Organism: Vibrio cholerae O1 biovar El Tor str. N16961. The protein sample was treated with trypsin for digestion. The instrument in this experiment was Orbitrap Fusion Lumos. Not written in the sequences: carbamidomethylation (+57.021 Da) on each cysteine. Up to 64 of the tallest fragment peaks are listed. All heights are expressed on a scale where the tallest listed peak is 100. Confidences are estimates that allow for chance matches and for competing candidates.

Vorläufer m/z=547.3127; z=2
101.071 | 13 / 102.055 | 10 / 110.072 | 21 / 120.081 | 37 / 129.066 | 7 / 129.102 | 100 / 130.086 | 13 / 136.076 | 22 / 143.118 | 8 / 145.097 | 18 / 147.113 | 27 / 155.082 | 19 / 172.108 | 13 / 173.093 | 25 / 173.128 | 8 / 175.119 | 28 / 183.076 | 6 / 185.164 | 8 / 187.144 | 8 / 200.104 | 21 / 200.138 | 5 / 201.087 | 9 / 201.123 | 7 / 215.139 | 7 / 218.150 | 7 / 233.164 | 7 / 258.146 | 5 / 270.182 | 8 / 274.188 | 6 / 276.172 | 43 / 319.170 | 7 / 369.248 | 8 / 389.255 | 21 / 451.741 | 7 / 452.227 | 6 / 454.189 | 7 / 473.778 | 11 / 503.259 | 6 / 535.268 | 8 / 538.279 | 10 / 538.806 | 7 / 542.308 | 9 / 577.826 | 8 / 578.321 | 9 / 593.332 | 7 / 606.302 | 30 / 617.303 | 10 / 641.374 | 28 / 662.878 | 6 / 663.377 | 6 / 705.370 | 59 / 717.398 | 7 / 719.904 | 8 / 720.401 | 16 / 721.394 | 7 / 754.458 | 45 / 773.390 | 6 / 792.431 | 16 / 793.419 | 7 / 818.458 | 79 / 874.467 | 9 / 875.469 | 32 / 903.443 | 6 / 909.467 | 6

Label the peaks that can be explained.
175.12 → y1
274.19 → y2
535.27 → y4
606.30 → y5
705.37 → y6
818.46 → y7
473.78 → y8^2+
276.17 → b2
389.26 → b3
542.31 → y5-CH4SO
641.37 → y6-CH4SO
754.46 → y7-CH4SO
451.74 → b8-NH3^2+
538.81 → prec-NH3^2+
120.08 → F immonium

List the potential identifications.
FKIVANM[+15.9949]VR (confident, 99%)

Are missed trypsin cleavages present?
missed=1; after K2.